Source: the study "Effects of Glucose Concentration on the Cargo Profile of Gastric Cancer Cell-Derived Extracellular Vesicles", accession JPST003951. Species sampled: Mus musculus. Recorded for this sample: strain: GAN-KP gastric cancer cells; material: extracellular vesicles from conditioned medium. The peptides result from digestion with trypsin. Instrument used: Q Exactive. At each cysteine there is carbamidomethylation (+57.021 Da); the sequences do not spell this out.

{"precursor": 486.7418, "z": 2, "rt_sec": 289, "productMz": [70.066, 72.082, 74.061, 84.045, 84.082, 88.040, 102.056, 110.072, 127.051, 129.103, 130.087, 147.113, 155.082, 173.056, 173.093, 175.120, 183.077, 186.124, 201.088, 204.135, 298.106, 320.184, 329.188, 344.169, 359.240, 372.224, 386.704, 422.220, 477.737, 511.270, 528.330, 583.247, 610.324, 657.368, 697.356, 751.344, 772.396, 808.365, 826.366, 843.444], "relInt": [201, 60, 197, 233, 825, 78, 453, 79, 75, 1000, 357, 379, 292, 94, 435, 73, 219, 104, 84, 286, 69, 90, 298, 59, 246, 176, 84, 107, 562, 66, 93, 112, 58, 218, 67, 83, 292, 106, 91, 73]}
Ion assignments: y1+ = 147.11 | y2+ = 204.14 | y4+ = 372.22 | y5+ = 528.33 | y6+ = 657.37 | y6++ = 329.19 | y7+ = 772.40 | y7++ = 386.70 | y8++ = 422.22 | b2+ = 201.09 | b8+ = 826.37 | y1-H2O+ = 129.10 | y1-NH3+ = 130.09 | y2-H2O+ = 186.12 | y6-H2O++ = 320.18 | b2-H2O+ = 183.08 | b3-H2O+ = 298.11 | b5-H2O+ = 583.25 | b7-H2O+ = 751.34 | b8-H2O+ = 808.37 | a1+ = 102.06 | a2+ = 173.09 | p-H2O++ = 477.74 | imm. P = 70.07 | imm. E-H2O = 84.05 | imm. K-NH3 = 84.08 | imm. D = 88.04
Best hit: EADERPAGK [secure]
Calculated monoisotopic mass: 971.4672 Da; Error: +1.9 ppm; Matched intensity: 83%; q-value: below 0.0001; Stretches of unproven order: P6-A7